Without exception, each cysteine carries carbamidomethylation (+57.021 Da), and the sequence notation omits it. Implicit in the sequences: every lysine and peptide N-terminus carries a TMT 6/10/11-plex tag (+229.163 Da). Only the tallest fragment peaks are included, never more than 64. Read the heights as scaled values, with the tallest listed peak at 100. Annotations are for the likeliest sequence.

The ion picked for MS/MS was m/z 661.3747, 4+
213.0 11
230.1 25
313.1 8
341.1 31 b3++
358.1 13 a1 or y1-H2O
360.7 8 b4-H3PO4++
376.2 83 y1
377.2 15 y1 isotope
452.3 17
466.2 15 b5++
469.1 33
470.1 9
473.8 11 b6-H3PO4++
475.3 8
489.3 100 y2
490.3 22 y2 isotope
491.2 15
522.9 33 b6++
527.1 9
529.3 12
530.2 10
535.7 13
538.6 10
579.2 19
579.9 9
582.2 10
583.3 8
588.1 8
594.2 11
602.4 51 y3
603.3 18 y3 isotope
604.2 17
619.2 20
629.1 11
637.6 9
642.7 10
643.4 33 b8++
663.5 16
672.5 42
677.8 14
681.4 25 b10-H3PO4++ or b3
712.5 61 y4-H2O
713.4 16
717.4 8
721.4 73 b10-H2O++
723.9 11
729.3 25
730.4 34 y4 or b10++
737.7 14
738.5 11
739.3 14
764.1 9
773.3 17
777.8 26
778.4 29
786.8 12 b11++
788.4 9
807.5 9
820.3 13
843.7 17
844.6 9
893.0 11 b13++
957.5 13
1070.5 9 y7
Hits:
  RQS[Phospho]HLLLQSSIPDQQLLK (99%)
Modified residues: phosphorylation on S3
Calculated mass: 2641.4722 Da
Precursor error: -1.0 ppm
Share of listed intensity explained: 51%
Backbone bonds with an ion: 9 of 17
Protein match: Shootin-1 (SHTN1, A0MZ66)

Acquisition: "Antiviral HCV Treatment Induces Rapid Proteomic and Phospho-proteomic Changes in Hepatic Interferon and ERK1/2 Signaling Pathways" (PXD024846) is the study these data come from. Origin (species): Homo sapiens. Experimental condition: material: liver biopsy; clinical group: chronic hepatitis C virus infection; treatment: before and after direct-acting antiviral therapy mixed in TMT plex. Data acquired on Orbitrap Fusion. Fragment masses are of low resolution, good to about 0.5 m/z.